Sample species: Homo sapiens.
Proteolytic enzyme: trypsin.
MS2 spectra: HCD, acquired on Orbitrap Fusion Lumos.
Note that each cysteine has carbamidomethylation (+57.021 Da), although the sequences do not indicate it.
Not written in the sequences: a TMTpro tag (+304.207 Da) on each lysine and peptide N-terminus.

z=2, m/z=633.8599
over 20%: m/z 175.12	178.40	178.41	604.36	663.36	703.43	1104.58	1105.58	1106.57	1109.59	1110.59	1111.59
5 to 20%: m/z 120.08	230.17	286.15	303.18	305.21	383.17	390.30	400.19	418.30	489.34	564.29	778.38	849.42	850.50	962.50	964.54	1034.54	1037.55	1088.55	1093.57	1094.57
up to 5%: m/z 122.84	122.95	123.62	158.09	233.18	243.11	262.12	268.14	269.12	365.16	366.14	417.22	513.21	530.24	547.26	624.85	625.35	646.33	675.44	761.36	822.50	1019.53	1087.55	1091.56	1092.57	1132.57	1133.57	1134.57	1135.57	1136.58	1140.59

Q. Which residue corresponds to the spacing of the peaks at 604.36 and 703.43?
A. They sit 99.07 apart, and that matches valine (V) (residue mass 99.07).

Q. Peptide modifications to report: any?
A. None to report.

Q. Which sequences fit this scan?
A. LADVFNQR
Probability correct: 0.99
Also possible: none in contention

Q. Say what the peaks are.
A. y(5)+ 663.36, b(3)+ 604.36, b(4)+ 703.43, y(1)+ 175.12, y(7)+ 849.42, b(1)+ 418.30, b(5)+ 850.50, immonium F 120.08, y(3)-NH3+ 400.19, b(6)+ 964.54, y(6)+ 778.38, y(2)-NH3+ 286.15, intact tag 305.21, y(4)+ 564.29, a(1)+ 390.30, y(2)+ 303.18, b(2)+ 489.34, y(3)+ 417.22, y(4)-NH3+ 547.26, y(1)-NH3+ 158.09, precursor-NH3++ 625.35, a(4)+ 675.44, precursor-H2O++ 624.85, y(5)-NH3+ 646.33, y(6)-NH3+ 761.36, a(5)+ 822.50

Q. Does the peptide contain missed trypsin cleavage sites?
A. No.

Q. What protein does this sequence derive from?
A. Polyribonucleotide 5'-hydroxyl-kinase Clp1 (CLP1, Q92989), residues 207 to 214.